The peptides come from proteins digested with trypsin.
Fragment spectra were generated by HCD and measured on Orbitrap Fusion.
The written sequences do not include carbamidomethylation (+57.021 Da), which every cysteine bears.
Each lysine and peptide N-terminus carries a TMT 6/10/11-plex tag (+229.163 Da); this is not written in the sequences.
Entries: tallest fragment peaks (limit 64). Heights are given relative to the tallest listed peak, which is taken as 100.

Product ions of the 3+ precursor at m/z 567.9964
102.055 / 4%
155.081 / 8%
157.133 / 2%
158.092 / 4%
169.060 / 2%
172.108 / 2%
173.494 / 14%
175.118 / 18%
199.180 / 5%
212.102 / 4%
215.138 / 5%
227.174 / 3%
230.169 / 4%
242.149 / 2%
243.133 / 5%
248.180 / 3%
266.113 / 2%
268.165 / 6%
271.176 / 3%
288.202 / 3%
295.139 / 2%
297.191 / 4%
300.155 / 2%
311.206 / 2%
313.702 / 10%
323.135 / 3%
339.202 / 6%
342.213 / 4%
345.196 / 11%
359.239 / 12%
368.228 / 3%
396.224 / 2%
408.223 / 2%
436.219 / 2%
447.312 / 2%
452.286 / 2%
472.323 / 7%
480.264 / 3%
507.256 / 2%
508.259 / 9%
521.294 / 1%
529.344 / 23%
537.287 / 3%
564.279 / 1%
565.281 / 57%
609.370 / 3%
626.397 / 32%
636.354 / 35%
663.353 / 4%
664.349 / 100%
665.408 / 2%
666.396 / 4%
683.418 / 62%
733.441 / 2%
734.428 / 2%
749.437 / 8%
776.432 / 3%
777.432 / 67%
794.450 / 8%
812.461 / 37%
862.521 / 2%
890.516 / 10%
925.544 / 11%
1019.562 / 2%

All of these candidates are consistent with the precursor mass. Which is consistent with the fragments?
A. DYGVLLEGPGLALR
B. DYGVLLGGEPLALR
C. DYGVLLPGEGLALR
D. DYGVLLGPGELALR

DYGVLLEGPGLALR, candidate A. b and y ion matches: 18 for A, 12 for B, 13 for C and 12 for D.

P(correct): 99%
Ions assigned: 664.35 -> b4+, 777.43 -> b5+, 683.42 -> y7+, 565.28 -> b3+, 812.46 -> y8+, 636.35 -> a4+, 626.40 -> y6+, 529.34 -> y5+, 175.12 -> y1+, 359.24 -> y3+, 345.20 -> b1+, 925.54 -> y9+, 313.70 -> y6++, 890.52 -> b6+, 508.26 -> b2+, 749.44 -> a5+, 794.45 -> y8-H2O+, 155.08 -> int(GP), 472.32 -> y4+, 268.17 -> int(PGL), 339.20 -> int(PGLA), 243.13 -> int(LE), 199.18 -> int(LL-CO), 215.14 -> int(LE-CO), 102.06 -> immonium E, 342.21 -> y7++, 666.40 -> y7-NH3+, 230.17 -> tag ion, 158.09 -> y1-NH3+, 212.10 -> int(GPG), 288.20 -> y2+, 480.26 -> a2+, 227.17 -> int(LL), 271.18 -> y2-NH3+, 609.37 -> y6-NH3+, 537.29 -> a3+, 300.16 -> int(LEG), 242.15 -> int(GLA), 862.52 -> a6+, 1019.56 -> b7+, 452.29 -> int(PGLAL)